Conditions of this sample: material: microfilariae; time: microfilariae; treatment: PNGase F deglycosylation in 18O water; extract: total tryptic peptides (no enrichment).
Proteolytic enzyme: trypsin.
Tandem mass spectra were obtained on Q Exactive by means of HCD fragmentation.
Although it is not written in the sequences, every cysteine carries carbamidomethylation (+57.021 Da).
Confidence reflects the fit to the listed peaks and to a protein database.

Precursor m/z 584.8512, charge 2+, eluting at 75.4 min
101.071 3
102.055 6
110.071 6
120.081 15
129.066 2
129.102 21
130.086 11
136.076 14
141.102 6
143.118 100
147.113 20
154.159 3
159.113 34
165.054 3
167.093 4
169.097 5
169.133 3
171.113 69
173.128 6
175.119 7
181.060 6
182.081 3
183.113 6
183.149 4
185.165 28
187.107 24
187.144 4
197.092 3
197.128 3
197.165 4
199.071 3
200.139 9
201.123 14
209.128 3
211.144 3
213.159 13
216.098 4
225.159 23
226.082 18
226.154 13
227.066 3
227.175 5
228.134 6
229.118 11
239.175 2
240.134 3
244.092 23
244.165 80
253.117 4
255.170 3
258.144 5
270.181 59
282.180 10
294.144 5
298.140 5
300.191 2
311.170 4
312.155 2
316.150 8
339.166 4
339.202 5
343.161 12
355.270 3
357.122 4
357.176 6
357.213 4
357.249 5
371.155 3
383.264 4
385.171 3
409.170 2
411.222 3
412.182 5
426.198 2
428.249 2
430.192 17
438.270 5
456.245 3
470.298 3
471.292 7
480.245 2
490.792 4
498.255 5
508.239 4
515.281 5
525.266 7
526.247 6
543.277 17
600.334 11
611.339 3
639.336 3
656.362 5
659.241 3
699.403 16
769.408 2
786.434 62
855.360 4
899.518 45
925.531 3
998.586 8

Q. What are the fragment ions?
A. a2 at 143.118, y2 at 244.165, b2 at 171.113, y7 at 786.434, b3 at 270.181, y8 at 899.518, SV-CO internal at 159.113, LV-CO internal at 185.165, SV internal at 187.107, EN internal at 244.092, y1-H2O at 129.102, y1 at 147.113, EN-H2O internal at 226.082, SVEN internal at 430.192, y6 at 699.403, LS internal at 201.123, y2-H2O at 226.154, LV internal at 213.159, VEN internal at 343.161, y5 at 600.334, VE internal at 229.118, y1-NH3 at 130.086, VLS-H2O internal at 282.180, NI-CO internal at 200.139, SVE internal at 316.150, y9 at 998.586, y4 at 471.292, LS-H2O internal at 183.113, ENI internal at 357.176, LS-CO internal at 173.128, NI internal at 228.134, imm E at 102.055, y3 at 357.249, SVE-H2O internal at 298.140, SV-H2O internal at 169.097, b4 at 383.264, IP-CO internal at 183.149, EN-CO internal at 216.098, y9-H2O(2+) at 490.792, ENI-H2O internal at 339.166, a4 at 355.270, IP internal at 211.144, b5 at 470.298, b9 at 925.531, VENI internal at 456.245, VLS internal at 300.191, y7-NH3 at 769.408

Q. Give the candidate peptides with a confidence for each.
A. GLVLSVENIPK
Estimated probability: 0.99

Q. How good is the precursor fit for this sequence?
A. The error is +1.3 ppm, given a calculated m/z of 584.8504.

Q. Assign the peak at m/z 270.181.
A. The signal at m/z 270.181 corresponds to b3, namely the first 3 residues (GLV), charge 1+.

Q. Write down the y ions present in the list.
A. y1, y2, y3, y4, y5, y6, y7, y8 and y9.

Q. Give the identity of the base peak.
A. m/z: 143.118 | Ion: a2 | Description: the first 2 residues (GL), charge 1+, minus CO